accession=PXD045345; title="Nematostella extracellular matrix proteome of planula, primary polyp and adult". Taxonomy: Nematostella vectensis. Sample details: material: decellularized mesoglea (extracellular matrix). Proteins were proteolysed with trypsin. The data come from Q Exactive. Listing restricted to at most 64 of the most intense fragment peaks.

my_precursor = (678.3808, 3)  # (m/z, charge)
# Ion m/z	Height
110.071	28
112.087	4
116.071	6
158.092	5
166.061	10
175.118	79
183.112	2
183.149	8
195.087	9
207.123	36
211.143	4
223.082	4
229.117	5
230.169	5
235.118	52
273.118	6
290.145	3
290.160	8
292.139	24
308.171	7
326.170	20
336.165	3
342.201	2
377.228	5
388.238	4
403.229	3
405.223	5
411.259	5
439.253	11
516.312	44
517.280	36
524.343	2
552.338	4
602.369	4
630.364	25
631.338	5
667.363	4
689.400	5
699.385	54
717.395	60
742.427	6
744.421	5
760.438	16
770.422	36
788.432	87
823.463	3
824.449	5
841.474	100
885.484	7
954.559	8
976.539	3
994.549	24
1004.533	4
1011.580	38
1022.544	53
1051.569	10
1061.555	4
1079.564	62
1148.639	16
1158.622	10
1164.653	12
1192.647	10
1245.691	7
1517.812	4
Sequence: (+229.16)-GTEISAPHGIPLDLLDR
Confidence in the match: high, 99%
Could also be: none close
Elemental formula: C87[13C]4H150N23[15N]O28
Theoretical neutral mass: 2032.1156 Da
Precursor mass error: +2.4 ppm
Source protein: RuvB-like helicase (NEMVEDRAFT_v1g186514, A7S760)
Protein's organism: Nematostella vectensis
Stretches of unproven order: G1-T2
Identified fragments: y(1) = 175.118; y(2) = 290.145; y(3) = 403.229; y(4) = 516.312; y(5) = 631.338; y(6) = 744.421; y(7) = 841.474; y(8) = 954.559; y(9) = 1011.580; y(10) = 1148.639; y(11) = 1245.691; b(2) = 388.238; b(3) = 517.280; b(4) = 630.364; b(5) = 717.395; b(6) = 788.432; b(7) = 885.484; b(8) = 1022.544; b(9) = 1079.564; b(10) = 1192.647; b(13) = 1517.812; y(1)-NH3 = 158.092; y(2)-NH3 = 273.118; y(7)-NH3 = 824.449; y(9)-NH3 = 994.549; b(5)-H2O = 699.385; b(6)-H2O = 770.422; b(8)-H2O = 1004.533; b(9)-H2O = 1061.555; a(4) = 602.369; a(5) = 689.400; a(6) = 760.438; a(9) = 1051.569; a(10) = 1164.653; int. IP-CO = 183.149; int. HG = 195.087; int. PH-CO = 207.123; int. IP = 211.143; int. LD = 229.117; int. PH = 235.118; int. PHG = 292.139; int. HGI = 308.171; int. PLD = 326.170; int. LDL = 342.201; int. PHGI = 405.223; int. IPLD = 439.253; int. PLDLL = 552.338; int. PLDLLD = 667.363; immonium H = 110.071; immonium R-NH3 = 112.087; tag ion = 230.169